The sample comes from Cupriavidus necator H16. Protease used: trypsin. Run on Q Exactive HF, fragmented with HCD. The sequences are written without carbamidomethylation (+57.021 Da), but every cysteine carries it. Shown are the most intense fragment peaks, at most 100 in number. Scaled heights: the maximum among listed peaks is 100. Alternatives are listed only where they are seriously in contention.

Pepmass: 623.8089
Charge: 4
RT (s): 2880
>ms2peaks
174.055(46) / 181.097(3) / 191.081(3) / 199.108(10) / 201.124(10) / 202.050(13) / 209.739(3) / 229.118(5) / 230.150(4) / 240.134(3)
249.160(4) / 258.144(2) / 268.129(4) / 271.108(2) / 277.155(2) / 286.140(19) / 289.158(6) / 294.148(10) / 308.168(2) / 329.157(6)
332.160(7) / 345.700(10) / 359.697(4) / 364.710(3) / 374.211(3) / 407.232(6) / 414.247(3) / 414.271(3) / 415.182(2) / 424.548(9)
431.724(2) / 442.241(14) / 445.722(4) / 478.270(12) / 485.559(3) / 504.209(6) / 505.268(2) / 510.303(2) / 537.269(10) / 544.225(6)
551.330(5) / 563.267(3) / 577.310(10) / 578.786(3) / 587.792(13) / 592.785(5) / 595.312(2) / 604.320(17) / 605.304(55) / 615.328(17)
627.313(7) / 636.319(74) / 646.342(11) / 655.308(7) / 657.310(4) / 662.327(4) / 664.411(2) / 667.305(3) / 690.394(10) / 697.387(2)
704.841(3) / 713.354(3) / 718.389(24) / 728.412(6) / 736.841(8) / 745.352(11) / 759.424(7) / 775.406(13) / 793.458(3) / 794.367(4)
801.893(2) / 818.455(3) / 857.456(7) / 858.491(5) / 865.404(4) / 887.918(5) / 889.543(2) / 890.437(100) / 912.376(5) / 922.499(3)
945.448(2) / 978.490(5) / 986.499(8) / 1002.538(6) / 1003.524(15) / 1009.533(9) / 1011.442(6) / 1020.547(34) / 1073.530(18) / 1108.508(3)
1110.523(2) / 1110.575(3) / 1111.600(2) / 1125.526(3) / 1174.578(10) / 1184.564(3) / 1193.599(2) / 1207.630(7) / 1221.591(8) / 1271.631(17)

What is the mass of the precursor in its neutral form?
2491.206 Da, the result of (m/z minus 1.00728) times 4.

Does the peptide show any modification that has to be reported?
Yes. To report: dioxidation on W10 and oxidation on M20.

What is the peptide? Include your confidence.
- GRDIYLGDIW(diox)PTSEEIHALM(ox)K, probable, 90%

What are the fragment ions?
890.437  b8
636.319  y11^2+
605.304  b5
718.389  b6
286.140  int LGD
1073.530  y9
615.328  y5
604.320  y11-CH4SO^2+
1271.631  y11
1003.524  b9
442.241  b4
587.792  y10^2+
775.406  b7
478.270  y4
745.352  y12^2+
690.394  a6
199.108  int PT
294.148  y2
537.269  y9^2+
201.124  int DI-CO
577.310  a5
1174.578  y10
1009.533  y9-CH4SO
424.548  y11^3+
736.841  y12-NH3^2+
986.499  y8
1221.591  b10
332.160  int IW(diox)
857.456  y7
627.313  y11-H2O^2+
1207.630  y11-CH4SO
407.232  y3
329.157  b3
728.412  y6
544.225  int PTSEE
504.209  int GDIW(diox)
887.918  y15^2+
229.118  int DI
551.330  y5-CH4SO
445.722  b8^2+
359.697  b6^2+
657.310  int PTSEEI
249.160  int IY-CO
230.150  y2-CH4SO
793.458  y7-CH4SO
578.786  y10-H2O^2+
414.271  y4-CH4SO
1110.575  y10-CH4SO
713.354  y12-CH4SO^2+
414.247  a4
364.710  y6^2+
922.499  y8-CH4SO
181.097  int PT-H2O
415.182  int PTSE
277.155  int IY
1193.599  a10
801.893  y13^2+
664.411  y6-CH4SO
505.268  y9-CH4SO^2+
308.168  y5^2+

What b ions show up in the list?
b3, b4, b5, b6, b7, b8, b9 and b10.

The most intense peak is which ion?
The ion at m/z 890.437 is b8, corresponding to the first 8 residues (GRDIYLGD), charge 1+.